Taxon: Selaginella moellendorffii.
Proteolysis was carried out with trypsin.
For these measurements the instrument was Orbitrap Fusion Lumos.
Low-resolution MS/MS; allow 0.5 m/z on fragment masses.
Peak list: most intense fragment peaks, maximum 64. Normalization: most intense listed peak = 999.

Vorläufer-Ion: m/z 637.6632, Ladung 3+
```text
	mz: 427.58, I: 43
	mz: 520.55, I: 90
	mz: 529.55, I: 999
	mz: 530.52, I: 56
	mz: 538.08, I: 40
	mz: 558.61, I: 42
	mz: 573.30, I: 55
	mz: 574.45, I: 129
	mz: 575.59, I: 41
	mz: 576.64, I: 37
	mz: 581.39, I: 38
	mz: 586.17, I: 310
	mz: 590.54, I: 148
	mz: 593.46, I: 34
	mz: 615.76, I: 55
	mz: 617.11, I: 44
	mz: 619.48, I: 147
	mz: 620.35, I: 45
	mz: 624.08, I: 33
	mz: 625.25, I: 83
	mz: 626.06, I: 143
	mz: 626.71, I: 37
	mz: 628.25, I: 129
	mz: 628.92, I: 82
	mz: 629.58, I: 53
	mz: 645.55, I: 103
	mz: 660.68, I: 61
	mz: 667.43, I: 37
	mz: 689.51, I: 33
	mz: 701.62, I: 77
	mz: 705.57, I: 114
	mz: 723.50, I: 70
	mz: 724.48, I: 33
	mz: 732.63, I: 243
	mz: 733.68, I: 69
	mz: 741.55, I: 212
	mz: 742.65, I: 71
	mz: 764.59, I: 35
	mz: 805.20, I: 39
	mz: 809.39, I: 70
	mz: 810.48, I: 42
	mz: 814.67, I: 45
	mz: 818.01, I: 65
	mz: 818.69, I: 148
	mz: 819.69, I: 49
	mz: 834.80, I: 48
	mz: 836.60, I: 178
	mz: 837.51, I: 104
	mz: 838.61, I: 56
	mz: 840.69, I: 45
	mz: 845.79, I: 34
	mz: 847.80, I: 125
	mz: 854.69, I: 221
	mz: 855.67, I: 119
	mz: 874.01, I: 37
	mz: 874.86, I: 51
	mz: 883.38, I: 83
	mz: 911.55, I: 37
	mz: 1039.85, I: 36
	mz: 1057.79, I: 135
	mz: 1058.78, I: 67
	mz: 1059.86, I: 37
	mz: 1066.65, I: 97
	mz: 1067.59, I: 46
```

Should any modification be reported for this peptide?
Modifications to report: none.

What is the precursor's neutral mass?
1909.968 Da. Working: subtract the proton mass 1.00728 from the m/z, then multiply by 3.

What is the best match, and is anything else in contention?
  FETLSYLPDLSADQIAK (0.99)

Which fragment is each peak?
574.45 y5, 645.55 y6 +A, 732.63 y7 +S, 845.79 y8 +L, 1057.79 y10 +PD, 529.55 y10^2, 586.17 y11^2 +L, 741.55 b6, 854.69 b7 +L, 1066.65 b9 +PD, 590.54 b10^2 +L, 847.80 b15^2, 520.55 y10-H2O^2, 723.50 b6-H2O, 836.60 b7-H2O, 625.25 b11-H2O^2, 575.59 y5 iso1, 724.48 b6-H2O iso1, 733.68 y7 iso1, 742.65 b6 iso1, 837.51 b7-H2O iso1, 855.67 b7 iso1, 1058.78 y10 iso1, 1067.59 b9 iso1

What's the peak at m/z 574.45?
For m/z 574.45, the assignment is y5: the last 5 residues (DQIAK), charge 1+.